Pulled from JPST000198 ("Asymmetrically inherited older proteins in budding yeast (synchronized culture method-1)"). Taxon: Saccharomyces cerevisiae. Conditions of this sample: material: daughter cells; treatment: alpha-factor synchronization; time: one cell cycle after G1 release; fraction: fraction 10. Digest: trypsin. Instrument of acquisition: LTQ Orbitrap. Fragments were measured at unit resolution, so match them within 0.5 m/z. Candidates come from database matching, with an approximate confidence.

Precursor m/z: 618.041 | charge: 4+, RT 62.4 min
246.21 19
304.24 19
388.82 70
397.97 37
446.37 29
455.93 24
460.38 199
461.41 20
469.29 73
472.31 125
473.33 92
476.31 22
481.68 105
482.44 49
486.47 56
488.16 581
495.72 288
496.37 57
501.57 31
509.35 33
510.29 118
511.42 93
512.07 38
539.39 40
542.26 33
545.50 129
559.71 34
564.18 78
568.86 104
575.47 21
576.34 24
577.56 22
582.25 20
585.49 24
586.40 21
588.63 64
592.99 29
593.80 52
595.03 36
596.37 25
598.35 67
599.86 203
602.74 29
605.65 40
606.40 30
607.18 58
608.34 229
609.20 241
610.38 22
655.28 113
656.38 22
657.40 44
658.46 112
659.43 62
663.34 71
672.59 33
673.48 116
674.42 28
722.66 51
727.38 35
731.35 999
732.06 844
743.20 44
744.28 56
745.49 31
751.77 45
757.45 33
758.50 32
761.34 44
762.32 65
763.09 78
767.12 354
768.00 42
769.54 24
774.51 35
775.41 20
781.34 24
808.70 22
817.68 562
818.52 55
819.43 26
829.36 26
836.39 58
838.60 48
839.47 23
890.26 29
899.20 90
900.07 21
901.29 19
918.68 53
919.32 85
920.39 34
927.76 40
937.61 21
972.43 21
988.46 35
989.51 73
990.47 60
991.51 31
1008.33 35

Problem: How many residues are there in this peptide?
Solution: 22 residues in total.

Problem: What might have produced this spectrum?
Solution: TPC[Carbamidomethyl]GTVGYTAPEVVKDEHYSMK
Match confidence: high

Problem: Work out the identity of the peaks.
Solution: y12+++ at 488.16 | y4-H2O at 510.29 | y14+++ at 545.50 | y9++ at 568.86 | y15+++ at 599.86 | b7-H2O at 655.28 | b7-H2O isotope at 656.38 | b13-H2O++ at 658.46 | b7 at 673.48 | b7 isotope at 674.42 | y12++ at 731.35 | y13++ at 767.12 | y14++ at 817.68 | b8 at 836.39 | y15++ at 899.20 | b9-H2O at 919.32 | b9-H2O isotope at 920.39

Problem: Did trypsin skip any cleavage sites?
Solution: The chain stayed uncut after K15, which makes 1.

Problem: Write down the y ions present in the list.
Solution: y9, y12, y13, y14 and y15.

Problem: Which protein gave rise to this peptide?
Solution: Serine/threonine-protein kinase RCK2 (RCK2, P38623), residues 379 to 400.